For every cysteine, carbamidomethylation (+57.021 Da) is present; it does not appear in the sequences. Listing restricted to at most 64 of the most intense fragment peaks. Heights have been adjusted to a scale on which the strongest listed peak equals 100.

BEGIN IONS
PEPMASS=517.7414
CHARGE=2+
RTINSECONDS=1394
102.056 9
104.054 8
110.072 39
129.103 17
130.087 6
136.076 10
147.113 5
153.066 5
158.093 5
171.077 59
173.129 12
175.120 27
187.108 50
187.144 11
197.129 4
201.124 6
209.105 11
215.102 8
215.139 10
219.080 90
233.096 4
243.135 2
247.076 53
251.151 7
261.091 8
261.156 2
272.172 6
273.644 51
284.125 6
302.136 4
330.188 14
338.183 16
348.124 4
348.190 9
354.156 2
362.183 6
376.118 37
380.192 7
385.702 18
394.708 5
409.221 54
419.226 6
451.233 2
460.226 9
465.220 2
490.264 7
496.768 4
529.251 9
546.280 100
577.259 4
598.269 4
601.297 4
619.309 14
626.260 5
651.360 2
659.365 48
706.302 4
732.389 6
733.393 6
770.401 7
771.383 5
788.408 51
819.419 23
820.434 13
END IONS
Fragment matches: y1 +R at 175.120 | y2 +Y at 338.183 | y3 +A at 409.221 | y4 +H at 546.280 | y4++ at 273.644 | y5 +I at 659.365 | y5++ at 330.188 | y6 +E at 788.408 | y6++ at 394.708 | y7++ +M at 460.226 | b2 +DM at 247.076 | b3 +E at 376.118 | b5 +IH at 626.260 | y1-NH3 at 158.093 | y4-NH3 at 529.251 | y6-H2O at 770.401 | y6-NH3 at 771.383 | y6-H2O++ at 385.702 | a2 at 219.080 | a3 at 348.124 | a5 at 598.269 | HA internal at 209.105 | EI-CO internal at 215.139 | ME-CO internal at 233.096 | EI internal at 243.135 | IH internal at 251.151 | ME internal at 261.091 | EIH-H2O internal at 362.183 | EIH internal at 380.192 | EIHA internal at 451.233 | imm E at 102.056 | imm M at 104.054 | imm H at 110.072 | imm Y at 136.076
Candidates: {"DMEIHAYR": "99%"}
Modified residues: none
Formula: C44H67N13O14S
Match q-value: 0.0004
Source protein: Prelamin-A/C (LMNA, P02545)
Cleavage: one end was not made by the enzyme
Order not fixed by the main ion series: none

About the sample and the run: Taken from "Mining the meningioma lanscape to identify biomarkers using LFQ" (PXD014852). Material from Homo sapiens was analysed. Snap-frozen tissue washed in PBS, lysed in 8 M urea with sonication, trypsin digested, C18 cleanup; 1 µg peptides on nano-LC Q Exactive, 240 min gradient, label-free DDA. Digestion: trypsin. Tandem mass spectra were obtained on Q Exactive by means of HCD fragmentation.